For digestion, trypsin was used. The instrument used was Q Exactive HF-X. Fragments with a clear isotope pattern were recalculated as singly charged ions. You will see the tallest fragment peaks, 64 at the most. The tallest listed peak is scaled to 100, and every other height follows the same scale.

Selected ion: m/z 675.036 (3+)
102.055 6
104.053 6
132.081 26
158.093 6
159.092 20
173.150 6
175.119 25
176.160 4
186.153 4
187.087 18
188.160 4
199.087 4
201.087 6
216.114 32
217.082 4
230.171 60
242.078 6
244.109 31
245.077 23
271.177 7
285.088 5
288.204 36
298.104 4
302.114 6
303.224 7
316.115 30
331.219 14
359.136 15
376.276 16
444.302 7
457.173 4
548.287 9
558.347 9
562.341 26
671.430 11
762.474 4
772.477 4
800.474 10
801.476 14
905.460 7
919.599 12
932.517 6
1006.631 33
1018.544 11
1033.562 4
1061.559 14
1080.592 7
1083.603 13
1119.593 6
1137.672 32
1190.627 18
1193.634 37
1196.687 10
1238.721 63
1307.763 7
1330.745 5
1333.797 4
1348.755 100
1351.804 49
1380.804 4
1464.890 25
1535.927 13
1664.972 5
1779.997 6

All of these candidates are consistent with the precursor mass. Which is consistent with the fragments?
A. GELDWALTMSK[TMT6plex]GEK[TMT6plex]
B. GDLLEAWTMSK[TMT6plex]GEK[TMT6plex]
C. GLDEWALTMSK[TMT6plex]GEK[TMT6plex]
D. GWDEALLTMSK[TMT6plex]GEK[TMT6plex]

The answer is D.

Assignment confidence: secure
Fragment ions: 102.055 = E immonium, 104.053 = M immonium, 159.092 = W immonium, 216.114 = a2, 230.171 = intact tag, 244.109 = b2, 298.104 = internal-DEA-H2O, 316.115 = internal-DEA, 359.136 = b3, 376.276 = y1, 562.341 = y3, 919.599 = y4, 1006.631 = y5, 1137.672 = y6, 1238.721 = y7, 1333.797 = y8-H2O, 1351.804 = y8, 1464.890 = y9, 1535.927 = y10, 1664.972 = y11, 1779.997 = y12